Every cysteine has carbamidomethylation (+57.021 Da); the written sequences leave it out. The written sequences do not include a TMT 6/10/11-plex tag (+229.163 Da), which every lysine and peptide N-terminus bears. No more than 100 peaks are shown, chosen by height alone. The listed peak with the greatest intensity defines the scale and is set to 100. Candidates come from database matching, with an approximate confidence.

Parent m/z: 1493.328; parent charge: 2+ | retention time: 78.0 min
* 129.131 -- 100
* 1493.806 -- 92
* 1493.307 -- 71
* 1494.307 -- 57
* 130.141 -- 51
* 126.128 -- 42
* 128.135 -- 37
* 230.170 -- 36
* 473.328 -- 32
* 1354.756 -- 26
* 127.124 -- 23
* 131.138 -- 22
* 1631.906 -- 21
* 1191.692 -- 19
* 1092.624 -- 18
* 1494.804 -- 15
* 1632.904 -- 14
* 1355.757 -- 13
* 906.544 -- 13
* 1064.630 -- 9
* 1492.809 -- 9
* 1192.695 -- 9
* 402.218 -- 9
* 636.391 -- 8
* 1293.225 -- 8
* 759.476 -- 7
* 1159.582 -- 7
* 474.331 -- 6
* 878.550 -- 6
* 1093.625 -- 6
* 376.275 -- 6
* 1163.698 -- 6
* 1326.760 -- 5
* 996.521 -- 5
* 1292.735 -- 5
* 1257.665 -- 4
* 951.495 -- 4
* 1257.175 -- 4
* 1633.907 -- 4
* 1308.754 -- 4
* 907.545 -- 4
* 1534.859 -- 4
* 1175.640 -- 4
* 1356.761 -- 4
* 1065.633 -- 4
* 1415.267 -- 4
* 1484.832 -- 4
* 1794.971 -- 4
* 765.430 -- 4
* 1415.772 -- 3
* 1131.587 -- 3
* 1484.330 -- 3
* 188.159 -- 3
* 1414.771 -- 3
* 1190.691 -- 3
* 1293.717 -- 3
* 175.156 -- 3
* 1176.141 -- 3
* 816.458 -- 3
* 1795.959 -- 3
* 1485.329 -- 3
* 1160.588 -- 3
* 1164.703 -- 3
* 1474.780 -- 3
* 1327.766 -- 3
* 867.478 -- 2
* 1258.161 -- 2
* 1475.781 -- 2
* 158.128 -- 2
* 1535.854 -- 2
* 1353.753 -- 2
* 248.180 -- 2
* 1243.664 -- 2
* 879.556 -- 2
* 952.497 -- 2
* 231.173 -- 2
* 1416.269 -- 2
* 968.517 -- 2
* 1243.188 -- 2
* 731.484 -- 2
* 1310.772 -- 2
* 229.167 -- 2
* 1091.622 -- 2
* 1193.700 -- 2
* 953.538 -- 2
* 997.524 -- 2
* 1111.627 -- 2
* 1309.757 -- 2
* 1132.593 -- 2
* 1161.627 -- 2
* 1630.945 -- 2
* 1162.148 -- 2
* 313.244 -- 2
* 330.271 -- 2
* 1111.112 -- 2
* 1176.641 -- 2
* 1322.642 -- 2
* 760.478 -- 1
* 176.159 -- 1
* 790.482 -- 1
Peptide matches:
  GDKFWVYPPEKGEEYPK (99%)
Modified residues: only the fixed ones
Monoisotopic mass: 2984.6459 Da
Backbone bonds with an ion: 13 of 16
Protein: Hemopexin (HPX, Q3SZV7)
Location: 115-131
Organism: Bos taurus
Neutral mass: 2984.641 Da
Stretches of unproven order: G1-D2, P9-E10, G12-E13
Peaks accounted for:
reporter ion 126.13
reporter ion 127.12
reporter ion 128.14
reporter ion 129.13
reporter ion 130.14
reporter ion 131.14
intact tag 230.17
intact tag iso1 231.17
y1 376.28
b2 402.22
y2 473.33
y2 iso1 474.33
y3 636.39
a3 731.48
b3 759.48
b3 iso1 760.48
y4 765.43
int. KFWV 790.48
y10^2 816.46
int. PPEKGE 867.48
a4 878.55
a4 iso1 879.56
b4 906.54
b4 iso1 907.55
y6 951.50
y6 iso1 952.50
a5 1064.63
a5 iso1 1065.63
b5 1092.62
b5 iso1 1093.63
b13^2 1111.11
a6 1163.70
a6 iso1 1164.70
b14^2 1175.64
b14^2 iso1 1176.14
b14^2 iso2 1176.64
b6 1191.69
b6 iso1 1192.70
b6 iso2 1193.70
b15^2 1257.18
y15^2 1292.74
y7 1308.75
y7 iso1 1309.76
y7 iso2 1310.77
a7 1326.76
a7 iso1 1327.77
b7 1354.76
b7 iso1 1355.76
b7 iso2 1356.76
prec-H2O^2 1484.33
prec-H2O^2 iso1 1484.83
prec-H2O^2 iso2 1485.33
y9 1534.86
y9 iso1 1535.85
y10 1631.91
y10 iso1 1632.90
y10 iso2 1633.91
y11 1794.97
y11 iso1 1795.96

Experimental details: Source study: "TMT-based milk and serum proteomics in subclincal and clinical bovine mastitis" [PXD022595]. The sample originates from Bos taurus. Sample details: material: serum. Proteolysis: trypsin. MS/MS acquired on Q Exactive.